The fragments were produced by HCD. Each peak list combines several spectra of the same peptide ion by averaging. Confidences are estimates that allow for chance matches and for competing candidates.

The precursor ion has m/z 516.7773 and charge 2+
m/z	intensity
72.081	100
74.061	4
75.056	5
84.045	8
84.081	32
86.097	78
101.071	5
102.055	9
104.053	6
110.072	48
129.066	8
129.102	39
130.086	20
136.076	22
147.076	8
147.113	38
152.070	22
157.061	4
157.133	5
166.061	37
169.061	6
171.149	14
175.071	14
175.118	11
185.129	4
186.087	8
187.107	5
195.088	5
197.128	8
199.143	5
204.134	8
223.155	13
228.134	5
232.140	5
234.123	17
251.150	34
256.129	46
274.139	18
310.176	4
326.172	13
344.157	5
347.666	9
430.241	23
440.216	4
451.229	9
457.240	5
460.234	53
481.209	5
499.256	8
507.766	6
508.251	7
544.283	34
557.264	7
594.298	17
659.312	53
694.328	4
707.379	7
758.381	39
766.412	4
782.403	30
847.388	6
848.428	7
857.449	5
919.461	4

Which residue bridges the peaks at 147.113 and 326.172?
Measured gap 179.059 versus residue mass 179.058: a match to tyrosine (Y) with oxidation.

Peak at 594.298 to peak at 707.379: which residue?
The interval measures 113.081 and matches leucine or isoleucine (L/I), residue mass 113.084.

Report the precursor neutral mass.
Result 1031.540 Da; calc: (m/z − 1.00728) × 2.

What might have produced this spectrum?
IHGTANIY[Oxidation]K 0.99

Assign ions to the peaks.
- y_1, 147.113
- y_2, 326.172
- y_7, 782.403
- y_8, 919.461
- y_8 2+, 460.234
- b_2, 251.150
- b_6, 594.298
- b_7, 707.379
- y_1-H2O, 129.102
- y_1-NH3, 130.086
- y_8-H2O 2+, 451.229
- a_2, 223.155
- p-H2O 2+, 507.766
- int. GTAN, 344.157
- imm(T), 74.061
- imm(K-NH3), 84.081
- imm(L/I), 86.097
- imm(H), 110.072
- imm(Y), 136.076

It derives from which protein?
Uncharacterized protein YahO (yahO, P75694), residues 81 to 89.